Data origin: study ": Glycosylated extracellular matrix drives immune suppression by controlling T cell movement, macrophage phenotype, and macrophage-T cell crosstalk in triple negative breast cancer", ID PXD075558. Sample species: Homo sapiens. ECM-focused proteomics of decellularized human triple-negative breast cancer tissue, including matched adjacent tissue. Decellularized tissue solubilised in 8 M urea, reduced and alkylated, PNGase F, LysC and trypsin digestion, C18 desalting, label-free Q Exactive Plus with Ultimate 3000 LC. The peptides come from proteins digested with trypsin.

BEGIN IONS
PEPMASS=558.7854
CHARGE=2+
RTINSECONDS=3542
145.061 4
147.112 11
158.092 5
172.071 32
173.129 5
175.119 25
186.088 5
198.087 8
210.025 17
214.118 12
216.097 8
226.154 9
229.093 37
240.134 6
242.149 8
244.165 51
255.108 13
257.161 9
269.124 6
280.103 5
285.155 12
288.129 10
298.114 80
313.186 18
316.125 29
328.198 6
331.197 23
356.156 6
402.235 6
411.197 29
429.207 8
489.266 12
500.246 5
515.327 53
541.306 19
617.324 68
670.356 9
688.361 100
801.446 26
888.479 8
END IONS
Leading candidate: (carb)-GAGSIAGASASPK
Posterior probability: 90%
Modifications: carbamylation on the N-terminus
Formula: C45H77N15O18
Theoretical neutral mass: 1115.5571 Da
Explained intensity: 75%
Bond coverage: 10 of 12
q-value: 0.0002
Protein match: Desmoplakin (DSP, P15924)
Position in protein: 2014-2026
Species: Homo sapiens
Assigned peaks: 147.112 y1+; 244.165 y2+; 331.197 y3+; 402.235 y4+; 489.266 y5+; 617.324 y7+; 688.361 y8+; 801.446 y9+; 888.479 y10+; 172.071 b2+; 229.093 b3+; 316.125 b4+; 429.207 b5+; 500.246 b6+; 226.154 y2-H2O+; 313.186 y3-H2O+; 670.356 y8-H2O+; 298.114 b4-H2O+; 411.197 b5-H2O+; 288.129 a4+; 145.061 internal GS; 198.087 internal AGS-H2O; 216.097 internal AGS; 242.149 internal IAG